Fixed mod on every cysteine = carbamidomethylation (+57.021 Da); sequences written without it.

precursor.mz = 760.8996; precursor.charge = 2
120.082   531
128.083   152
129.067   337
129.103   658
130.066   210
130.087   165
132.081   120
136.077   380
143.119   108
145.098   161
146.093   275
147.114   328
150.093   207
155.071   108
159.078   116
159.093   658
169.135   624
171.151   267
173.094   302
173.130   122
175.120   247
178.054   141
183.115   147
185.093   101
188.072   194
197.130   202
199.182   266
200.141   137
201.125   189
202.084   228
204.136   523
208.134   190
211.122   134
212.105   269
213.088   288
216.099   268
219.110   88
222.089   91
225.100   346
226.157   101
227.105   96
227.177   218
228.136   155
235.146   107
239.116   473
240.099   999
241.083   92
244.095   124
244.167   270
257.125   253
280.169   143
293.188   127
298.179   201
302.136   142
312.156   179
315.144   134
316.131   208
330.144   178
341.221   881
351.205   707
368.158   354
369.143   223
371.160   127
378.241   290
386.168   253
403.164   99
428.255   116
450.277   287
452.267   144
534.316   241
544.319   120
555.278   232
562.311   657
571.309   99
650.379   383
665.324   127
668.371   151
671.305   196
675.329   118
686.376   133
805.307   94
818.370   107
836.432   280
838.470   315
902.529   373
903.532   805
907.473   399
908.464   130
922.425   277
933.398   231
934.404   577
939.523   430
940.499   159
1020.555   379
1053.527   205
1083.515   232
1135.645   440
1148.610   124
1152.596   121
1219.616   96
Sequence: QQEPVTSTSLVFGK
Match probability: 99%
Also possible: none
Cleavages seen: 8 of 13
Protein match: Nuclear pore complex protein Nup153 (NUP153, P49790)
Species: Homo sapiens
Neutral mass: 1519.785 Da
Fragment ions:
* 147.114 = y_1
* 204.136 = y_2
* 351.205 = y_3
* 450.277 = y_4
* 838.470 = y_8
* 939.523 = y_9
* 1135.645 = y_11
* 257.125 = b_2
* 386.168 = b_3
* 129.103 = y_1-H2O
* 130.087 = y_1-NH3
* 239.116 = b_2-H2O
* 240.099 = b_2-NH3
* 368.158 = b_3-H2O
* 369.143 = b_3-NH3
* 665.324 = b_6-H2O
* 1053.527 = b_10-H2O
* 1152.596 = b_11-H2O
* 280.169 = internal-PVT-H2O
* 298.179 = internal-PVT
* 120.082 = Imm-F

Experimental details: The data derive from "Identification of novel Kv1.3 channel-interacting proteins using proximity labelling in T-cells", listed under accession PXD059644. The sample is from Homo sapiens. Proximity-labelling proteomics to find proteins interacting with the Kv1.3 potassium channel in Jurkat T cells. TurboID was fused to the N or C terminus of Kv1.3, or to a C-terminal fusion lacking the PDZ-binding motif, and stably expressed. Biotinylated proteins (streptavidin pull-down) and whole-cell proteomes were compared with untransduced control cells (n=3 per group). Sample details: strain: Jurkat clone E6-1; material: cells; medium: RPMI-1640 with 10% FBS. Proteins were cut into peptides with trypsin. The spectra were recorded on Q Exactive. Fragments with a clear isotope pattern were recalculated as singly charged ions.